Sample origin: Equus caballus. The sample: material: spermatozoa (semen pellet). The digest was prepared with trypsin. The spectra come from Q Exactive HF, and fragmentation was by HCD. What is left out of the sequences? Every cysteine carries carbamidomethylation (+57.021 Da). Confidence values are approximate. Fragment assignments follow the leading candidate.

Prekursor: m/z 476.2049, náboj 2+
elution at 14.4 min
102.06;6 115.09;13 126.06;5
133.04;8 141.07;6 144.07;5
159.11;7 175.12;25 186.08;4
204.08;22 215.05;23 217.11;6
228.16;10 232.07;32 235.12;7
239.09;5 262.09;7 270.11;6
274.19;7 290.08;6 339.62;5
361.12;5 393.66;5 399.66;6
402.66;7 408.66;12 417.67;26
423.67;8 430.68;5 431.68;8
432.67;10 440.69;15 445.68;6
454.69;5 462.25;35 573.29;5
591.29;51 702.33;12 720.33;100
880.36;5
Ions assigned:
immonium E: 102.06
immonium C(cam): 133.04
y1: 175.12
a2: 204.08
b2: 232.07
internal CE-CO: 262.09
y2: 274.19
internal CE: 290.08
b3: 361.12
y7-H2O 2+: 431.68
y7 2+: 440.69
y4: 462.25
y5-H2O: 573.29
y5: 591.29
y6-H2O: 702.33
y6: 720.33
y7: 880.36
Shortlist:
1. ACEEGMVR [almost certain, 99%]
Mods: only the fixed ones | Chemical formula: C36H62N12O14S2 | Theoretical neutral mass: 950.3950 Da | Explained intensity: 64% | Cleavages seen: 6 of 7 | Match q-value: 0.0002 | Protein: Prostate and testis expressed 2 (A0A3Q2HFM4) | Protein's organism: Equus caballus | Order not shown by the fragments: G5-M6